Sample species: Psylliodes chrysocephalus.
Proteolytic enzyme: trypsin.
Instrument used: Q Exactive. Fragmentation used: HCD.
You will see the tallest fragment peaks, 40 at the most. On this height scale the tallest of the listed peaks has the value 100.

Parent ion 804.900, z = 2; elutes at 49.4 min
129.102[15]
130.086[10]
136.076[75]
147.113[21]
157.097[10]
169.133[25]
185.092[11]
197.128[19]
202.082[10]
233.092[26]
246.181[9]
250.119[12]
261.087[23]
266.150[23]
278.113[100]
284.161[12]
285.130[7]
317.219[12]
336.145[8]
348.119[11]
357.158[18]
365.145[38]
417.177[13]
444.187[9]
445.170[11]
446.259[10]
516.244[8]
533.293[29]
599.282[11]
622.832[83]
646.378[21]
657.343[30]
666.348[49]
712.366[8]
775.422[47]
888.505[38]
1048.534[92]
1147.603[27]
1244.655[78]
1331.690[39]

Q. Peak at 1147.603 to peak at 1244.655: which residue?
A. The step is 97.052; proline (P) has residue mass 97.053 and matches it.

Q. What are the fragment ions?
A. 129.102 (y1-18); 130.086 (y1-17); 136.076 (immonium Y); 147.113 (y1); 157.097 (SP-28 internal); 169.133 (PV-28 internal); 185.092 (SP internal); 197.128 (PV internal); 202.082 (NS internal); 246.181 (y2); 250.119 (a2); 261.087 (b2-17); 266.150 (SPV-18 internal); 278.113 (b2); 284.161 (SPV internal); 317.219 (y3); 348.119 (b3-17); 357.158 (PVC[Carbamidomethyl] internal); 365.145 (b3); 444.187 (b4-18); 445.170 (b4-17); 446.259 (y4); 533.293 (y5); 599.282 (PVC[Carbamidomethyl]IE internal); 622.832 (y11^2+); 646.378 (y6); 657.343 (y12-18^2+); 666.348 (y12^2+); 712.366 (PVC[Carbamidomethyl]IEI internal); 775.422 (y7); 888.505 (y8); 1048.534 (y9); 1147.603 (y10); 1244.655 (y11); 1331.690 (y12)

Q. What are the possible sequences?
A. YNSPVC[Carbamidomethyl]IEISEAVK
Confidence: 99%
Could also be: n/a

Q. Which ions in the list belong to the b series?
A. b2 and b3.

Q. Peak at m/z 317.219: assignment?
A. Peak at m/z 317.219, assigned y3: the last 3 residues (AVK), charge 1+.